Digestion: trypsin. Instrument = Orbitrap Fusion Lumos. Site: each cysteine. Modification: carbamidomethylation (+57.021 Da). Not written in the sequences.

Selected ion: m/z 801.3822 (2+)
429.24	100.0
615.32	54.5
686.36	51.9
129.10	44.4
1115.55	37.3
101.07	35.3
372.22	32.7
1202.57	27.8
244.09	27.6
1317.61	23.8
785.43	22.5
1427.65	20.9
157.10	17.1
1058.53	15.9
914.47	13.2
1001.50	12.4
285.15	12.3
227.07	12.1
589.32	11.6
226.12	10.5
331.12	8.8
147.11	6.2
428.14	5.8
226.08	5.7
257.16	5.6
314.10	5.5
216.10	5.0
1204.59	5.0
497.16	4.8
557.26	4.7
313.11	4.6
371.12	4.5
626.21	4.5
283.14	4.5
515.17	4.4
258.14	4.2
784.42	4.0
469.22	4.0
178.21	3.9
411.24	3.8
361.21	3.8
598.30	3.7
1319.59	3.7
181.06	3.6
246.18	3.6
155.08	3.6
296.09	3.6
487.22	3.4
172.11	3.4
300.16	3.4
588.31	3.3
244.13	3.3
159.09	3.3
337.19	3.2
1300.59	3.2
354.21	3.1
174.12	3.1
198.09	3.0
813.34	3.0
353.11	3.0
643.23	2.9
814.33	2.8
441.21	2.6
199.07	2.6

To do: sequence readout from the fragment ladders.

A precursor at m/z 801.3822 with charge 2+ means a neutral mass of 1600.750 Da.

We read the y series from the C-terminus, starting from water plus a proton (19.018):
y1 147.11: +128.09 = K
y3 372.22: +225.11 = maybe P + Q; order not shown
y4 429.24: +57.02 = G
y5 615.32: +186.08 = W
y6 686.36: +71.04 = A
y7 785.43: +99.07 = V
y8 914.47: +129.04 = E
y9 1001.50: +87.03 = S
y10 1058.53: +57.03 = G
y11 1115.55: +57.02 = G
y12 1202.57: +87.02 = S
y13 1317.61: +115.04 = D
MH+ - last y ion: 284.15 = maybe F + H, or Q + R; order not shown

b series read N-terminus first; origin at a proton (1.007):
b 157.10: +156.09 = maybe R, or G + V; order not shown
b 285.15: +128.05 = Q
b 487.22: +202.07 = maybe A + M, or D + S; order not shown

Combined: [156.09 Da]QDSGGSEVAWG[225.11 Da]K. These steps give only the mass of each gap.

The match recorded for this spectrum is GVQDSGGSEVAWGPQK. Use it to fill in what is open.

GV accounts for the 156.09 gap (calc. 156.090).
PQ accounts for the 225.11 gap (calc. 225.111).
Whole peptide: calculated 1600.748 Da, measured 1600.750.

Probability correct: 99%
Ion assignments: y1 (147.11) | y3 (372.22) | y4 (429.24) | y5 (615.32) | y6 (686.36) | y7 (785.43) | y8 (914.47) | y9 (1001.50) | y10 (1058.53) | y11 (1115.55) | y12 (1202.57) | y13 (1317.61) | b2 (157.10) | b3 (285.15) | b5 (487.22) | y2-NH3 (258.14) | y3-H2O (354.21) | y4-H2O (411.24) | y5-NH3 (598.30) | y13-NH3 (1300.59) | y14-H2O (1427.65) | a2 (129.10) | a3 (257.16) | internal GP (155.08) | internal QD-CO (216.10) | internal PQ (226.12) | internal QD (244.09) | internal GPQ (283.14) | internal EVA (300.16) | internal QDS-H2O (313.11) | internal QDS (331.12) | internal WGPQ (469.22) | imm(Q) (101.07) | imm(W) (159.09)